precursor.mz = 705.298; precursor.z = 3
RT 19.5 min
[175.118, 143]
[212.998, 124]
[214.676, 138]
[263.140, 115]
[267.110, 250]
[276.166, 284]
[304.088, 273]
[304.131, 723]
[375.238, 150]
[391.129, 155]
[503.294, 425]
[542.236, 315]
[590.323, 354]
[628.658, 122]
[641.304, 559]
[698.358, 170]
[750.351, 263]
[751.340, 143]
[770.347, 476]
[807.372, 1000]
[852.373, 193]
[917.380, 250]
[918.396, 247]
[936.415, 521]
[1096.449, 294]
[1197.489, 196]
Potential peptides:
#1 HEFQVEM[+15.9949]TC[+57.0215]EGC[+57.0215]SGAVTR: 99%
Modifications: oxidation on M7, carbamidomethylation on C9 and carbamidomethylation on C12
Formula: C84H132N26O32S3
Bond coverage: 14 of 17
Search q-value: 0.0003
Residues the ladder does not order: H1-E2, F3-Q4, G14-A15
Interpreted peaks:
175.118 → y1
276.166 → y2
375.238 → y3
503.294 → y5
590.323 → y6
750.351 → y7
807.372 → y8
936.415 → y9
1096.449 → y10
1197.489 → y11
267.110 → b2
542.236 → b4
641.304 → b5
770.347 → b6
917.380 → b7
918.396 → y9-H2O
391.129 → internal TC[+57.0215]E

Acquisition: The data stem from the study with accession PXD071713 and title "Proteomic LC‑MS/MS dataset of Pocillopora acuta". The sample was obtained from Pocillopora acuta. Proteins were proteolysed with trypsin. Acquisition: HCD on Q Exactive HF.